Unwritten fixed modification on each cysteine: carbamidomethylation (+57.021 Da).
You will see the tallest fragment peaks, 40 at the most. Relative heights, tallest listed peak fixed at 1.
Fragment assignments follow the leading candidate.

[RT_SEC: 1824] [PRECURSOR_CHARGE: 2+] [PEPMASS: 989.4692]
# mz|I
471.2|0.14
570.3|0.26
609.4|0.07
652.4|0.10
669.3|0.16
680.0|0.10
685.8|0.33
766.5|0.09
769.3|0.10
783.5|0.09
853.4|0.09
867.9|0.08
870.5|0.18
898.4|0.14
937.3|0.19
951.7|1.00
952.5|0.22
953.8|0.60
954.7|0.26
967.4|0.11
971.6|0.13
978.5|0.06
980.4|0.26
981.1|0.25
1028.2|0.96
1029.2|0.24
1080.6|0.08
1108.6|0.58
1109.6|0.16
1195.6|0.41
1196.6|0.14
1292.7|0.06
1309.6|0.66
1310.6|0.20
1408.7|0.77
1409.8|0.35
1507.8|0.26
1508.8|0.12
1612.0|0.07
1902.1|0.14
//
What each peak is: b4 (471.2); b5 (570.3); y5 (609.4); b6-NH3 (652.4); b6 (669.3); b7-NH3 (766.5); y6 (769.3); b7 (783.5); b8-NH3 (853.4); y15^2 (867.9); b8 (870.5); y7 (898.4); b9 (967.4); precursor-H2O^2 (980.4); b10 (1080.6); y9 (1108.6); y9 M+1 (1109.6); y10 (1195.6); y10 M+1 (1196.6); y11-NH3 (1292.7); y11 (1309.6); y11 M+1 (1310.6); y12 (1408.7); y12 M+1 (1409.8); y13 (1507.8); y13 M+1 (1508.8)
Candidate: DQNLVVNSPIECSEFAR (almost certain, 99%)
Elemental formula: C83H132N24O30S | Precursor error: -1.2 ppm | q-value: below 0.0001 | Neutral mass: 1976.924 Da

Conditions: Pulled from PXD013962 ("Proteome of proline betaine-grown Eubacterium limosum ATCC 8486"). The sample analysed here came from Eubacterium limosum. Digested with trypsin. Instrument | Orbitrap Fusion. Fragment m/z values are accurate only to about 0.5.